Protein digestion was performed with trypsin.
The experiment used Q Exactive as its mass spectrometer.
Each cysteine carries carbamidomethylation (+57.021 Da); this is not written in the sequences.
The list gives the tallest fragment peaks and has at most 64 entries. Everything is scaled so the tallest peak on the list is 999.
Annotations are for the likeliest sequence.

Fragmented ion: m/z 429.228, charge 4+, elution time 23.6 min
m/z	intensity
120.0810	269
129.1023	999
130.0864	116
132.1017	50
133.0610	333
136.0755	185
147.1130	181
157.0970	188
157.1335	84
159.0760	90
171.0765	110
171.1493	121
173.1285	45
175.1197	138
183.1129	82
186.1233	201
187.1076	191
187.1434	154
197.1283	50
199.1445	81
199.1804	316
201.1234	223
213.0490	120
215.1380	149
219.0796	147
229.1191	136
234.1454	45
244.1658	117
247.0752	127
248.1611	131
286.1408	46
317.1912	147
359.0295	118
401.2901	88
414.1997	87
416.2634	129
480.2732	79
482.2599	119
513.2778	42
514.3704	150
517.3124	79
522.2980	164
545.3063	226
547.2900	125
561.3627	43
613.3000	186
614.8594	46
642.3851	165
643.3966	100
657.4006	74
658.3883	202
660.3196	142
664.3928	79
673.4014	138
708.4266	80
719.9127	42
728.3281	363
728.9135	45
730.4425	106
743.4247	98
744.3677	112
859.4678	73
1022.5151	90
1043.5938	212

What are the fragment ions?
136.08 Imm-Y, 175.12 y(1), 199.18 a(2), 317.19 y(3), 416.26 y(4), 545.31 y(5), 744.37 y(13)²⁺, 859.47 y(8)

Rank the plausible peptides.
LIDVNHYAKDEVAAR
Certainty: 0.98

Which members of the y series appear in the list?
y1, y3, y4, y5, y8 and y13.

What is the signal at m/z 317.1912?
m/z: 317.1912 | Ion: y(3) | Description: the last 3 residues (AAR), charge 1+

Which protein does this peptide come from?
Spectrin alpha chain, non-erythrocytic 1 (SPTAN1, Q13813), residues 638 to 652.

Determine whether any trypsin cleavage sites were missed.
1, on the C-terminal side of K9.